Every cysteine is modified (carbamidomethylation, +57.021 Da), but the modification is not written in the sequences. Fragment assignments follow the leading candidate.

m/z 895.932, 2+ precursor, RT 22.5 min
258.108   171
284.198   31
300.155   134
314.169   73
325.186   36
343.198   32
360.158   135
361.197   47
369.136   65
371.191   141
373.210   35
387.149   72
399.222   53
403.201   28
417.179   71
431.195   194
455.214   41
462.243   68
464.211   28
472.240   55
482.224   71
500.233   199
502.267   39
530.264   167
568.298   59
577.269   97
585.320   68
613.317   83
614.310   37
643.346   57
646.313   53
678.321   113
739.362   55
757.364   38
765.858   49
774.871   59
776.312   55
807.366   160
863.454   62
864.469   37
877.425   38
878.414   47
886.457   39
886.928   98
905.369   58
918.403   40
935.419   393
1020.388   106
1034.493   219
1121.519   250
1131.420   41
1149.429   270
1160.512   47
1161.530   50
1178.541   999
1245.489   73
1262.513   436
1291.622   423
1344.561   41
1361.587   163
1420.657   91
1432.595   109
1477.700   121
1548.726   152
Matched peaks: 258.11 [internal QE], 300.16 [internal GEL], 314.17 [b3], 343.20 [a4], 361.20 [y2], 371.19 [b4], 387.15 [internal EAGE], 462.24 [y3], 472.24 [a5], 482.22 [b5-H2O], 500.23 [b5], 577.27 [y4], 585.32 [a6], 613.32 [b6], 646.31 [y11 2+], 678.32 [y5], 739.36 [y13 2+], 757.36 [b8], 765.86 [y14-H2O 2+], 774.87 [y14 2+], 807.37 [y6], 886.93 [p-H2O 2+], 918.40 [y7-NH3], 935.42 [y7], 1034.49 [y8], 1121.52 [y9], 1160.51 [y10-H2O], 1161.53 [y10-NH3], 1178.54 [y10], 1291.62 [y11], 1420.66 [y12], 1477.70 [y13], 1548.73 [y14]
Best match: LEAGELGSVQETDTWR
Estimated probability: 0.99
Chemical formula: C76H119N21O29
Monoisotopic mass: 1789.8483 Da
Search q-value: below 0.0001

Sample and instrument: The sample material stems from Myxococcus xanthus. Recorded for this sample: material: cells; treatment: biotin 100 µM and cephalexin 35 µg/ml; time: 4 h; medium: 1% CTT liquid medium; extract: streptavidin enrichment of biotinylated proteins, on-bead tryptic digest. Protein digestion was performed with trypsin. Note that the data were acquired on Orbitrap Exploris 480 with HCD fragmentation.